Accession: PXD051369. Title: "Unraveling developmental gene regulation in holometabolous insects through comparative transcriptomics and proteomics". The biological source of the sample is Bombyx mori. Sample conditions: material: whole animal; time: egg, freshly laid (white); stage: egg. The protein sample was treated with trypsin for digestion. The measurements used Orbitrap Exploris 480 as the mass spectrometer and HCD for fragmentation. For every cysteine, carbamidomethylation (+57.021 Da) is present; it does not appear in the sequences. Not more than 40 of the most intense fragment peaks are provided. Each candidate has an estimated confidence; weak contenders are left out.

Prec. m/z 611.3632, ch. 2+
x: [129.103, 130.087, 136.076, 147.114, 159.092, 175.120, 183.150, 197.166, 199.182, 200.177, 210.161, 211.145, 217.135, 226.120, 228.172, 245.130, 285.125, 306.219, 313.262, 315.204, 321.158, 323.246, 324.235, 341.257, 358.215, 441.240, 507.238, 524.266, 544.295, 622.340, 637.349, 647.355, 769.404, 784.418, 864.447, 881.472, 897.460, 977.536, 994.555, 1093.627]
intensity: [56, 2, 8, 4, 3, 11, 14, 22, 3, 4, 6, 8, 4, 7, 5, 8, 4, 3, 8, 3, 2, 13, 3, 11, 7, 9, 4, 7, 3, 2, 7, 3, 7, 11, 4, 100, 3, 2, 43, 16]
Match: KVLPFIWYR (prob. 0.99)
PTMs: none
Precursor mass error: +4.0 ppm
Bonds covered: 7 of 8
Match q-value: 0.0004
From protein: VMP30.1 (VMP30.1, I0E0A1)
Protein positions: 101-109
Organism: Bombyx mori
Observed mass: 1220.712 Da
Residues the ladder does not order: W7-Y8
Peaks accounted for: y6 881.472; y7 994.555; y8 1093.627; b3-H2O 323.246; y1 175.120; b3 341.257; y5 784.418; y6^2 441.240; a3 313.262; Imm-Y 136.076; int PF 245.130; b2-NH3 211.145; y4 637.349; int LPF 358.215; y3 524.266; b2-H2O 210.161; b2 228.172; a2 200.177; int PF-CO 217.135; y3-NH3 507.238; y6-NH3 864.447; Imm-W 159.092; int PFIW 544.295; y7-NH3 977.536; y2-NH3 321.158